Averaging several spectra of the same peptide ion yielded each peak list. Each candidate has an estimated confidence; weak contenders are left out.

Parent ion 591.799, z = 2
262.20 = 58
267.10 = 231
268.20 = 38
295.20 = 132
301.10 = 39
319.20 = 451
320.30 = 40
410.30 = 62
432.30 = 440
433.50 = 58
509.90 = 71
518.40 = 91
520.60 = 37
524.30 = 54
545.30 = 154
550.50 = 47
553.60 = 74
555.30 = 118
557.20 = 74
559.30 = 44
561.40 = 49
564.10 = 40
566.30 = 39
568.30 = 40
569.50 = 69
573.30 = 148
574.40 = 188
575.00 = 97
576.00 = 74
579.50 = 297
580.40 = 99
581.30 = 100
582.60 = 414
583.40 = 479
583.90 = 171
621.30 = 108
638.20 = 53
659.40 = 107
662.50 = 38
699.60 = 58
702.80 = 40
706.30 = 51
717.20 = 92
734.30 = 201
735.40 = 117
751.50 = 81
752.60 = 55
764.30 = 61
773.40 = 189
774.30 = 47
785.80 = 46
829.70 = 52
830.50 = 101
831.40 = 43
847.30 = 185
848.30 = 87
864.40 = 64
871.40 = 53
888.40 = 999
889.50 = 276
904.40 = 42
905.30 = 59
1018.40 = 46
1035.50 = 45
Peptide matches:
  FFDNNLLGSR | 99%
PTMs: none | Calculated monoisotopic mass: 1181.5829 Da | Backbone bonds with an ion: 8 of 9 | Source protein: Primary septum glucan endo-1,3-beta-D-glucosidase (eng1, Q9UT45) | Location: 87-96 | Species: Schizosaccharomyces pombe | Residues the ladder does not order: S9-R10
Fragment ions:
ion	m/z
y8	888.40
y3	319.20
y4	432.30
prec-H2O²⁺	582.60
y8 isotope	889.50
a2	267.10
b6-NH3	734.30
y7	773.40
y5	545.30
b2	295.20
b6-NH3 isotope	735.40
b5-NH3	621.30
y6	659.40
y9²⁺	518.40
b6	751.50
b7	864.40
b3	410.30
y2	262.20
b4	524.30
b5	638.20
y8-NH3	871.40
y7 isotope	774.30
y9	1035.50
b8-NH3	904.40
y3-H2O	301.10

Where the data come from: In terms of species, the sample is from Schizosaccharomyces pombe. Fragment ions were generated by CID. Fragments were measured at unit resolution, so match them within 0.5 m/z.